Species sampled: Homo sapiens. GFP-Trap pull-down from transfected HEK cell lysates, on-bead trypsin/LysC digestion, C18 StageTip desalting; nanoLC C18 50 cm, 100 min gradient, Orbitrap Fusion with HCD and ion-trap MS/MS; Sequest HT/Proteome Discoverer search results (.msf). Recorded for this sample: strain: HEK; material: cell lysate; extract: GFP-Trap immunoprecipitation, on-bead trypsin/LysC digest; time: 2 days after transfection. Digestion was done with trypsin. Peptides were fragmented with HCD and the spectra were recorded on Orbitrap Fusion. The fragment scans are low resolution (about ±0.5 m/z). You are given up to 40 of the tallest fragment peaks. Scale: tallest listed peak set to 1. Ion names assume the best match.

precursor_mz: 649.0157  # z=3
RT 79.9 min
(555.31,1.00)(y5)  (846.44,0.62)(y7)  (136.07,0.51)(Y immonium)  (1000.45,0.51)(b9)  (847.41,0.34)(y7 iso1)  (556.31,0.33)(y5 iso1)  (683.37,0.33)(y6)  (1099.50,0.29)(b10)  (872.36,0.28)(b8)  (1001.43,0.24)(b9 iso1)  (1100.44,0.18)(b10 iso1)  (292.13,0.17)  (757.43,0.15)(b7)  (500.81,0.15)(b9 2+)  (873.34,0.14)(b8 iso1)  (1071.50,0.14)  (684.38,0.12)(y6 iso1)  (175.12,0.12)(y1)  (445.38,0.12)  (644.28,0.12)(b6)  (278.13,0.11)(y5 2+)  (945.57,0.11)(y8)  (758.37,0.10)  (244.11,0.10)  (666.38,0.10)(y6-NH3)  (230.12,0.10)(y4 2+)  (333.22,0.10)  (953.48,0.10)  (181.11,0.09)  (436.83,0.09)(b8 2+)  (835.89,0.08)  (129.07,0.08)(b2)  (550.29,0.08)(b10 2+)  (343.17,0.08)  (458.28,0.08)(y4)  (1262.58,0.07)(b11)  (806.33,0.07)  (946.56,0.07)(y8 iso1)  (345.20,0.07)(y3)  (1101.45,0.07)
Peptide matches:
* GALRDMLDQVYQPLAVR - very strong
Modifications: none
Elemental formula: C85H141N25O25S
Precursor error: +0.1 ppm
Matched intensity: 84%
Bonds covered: 11 of 16
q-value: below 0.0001
Species: Homo sapiens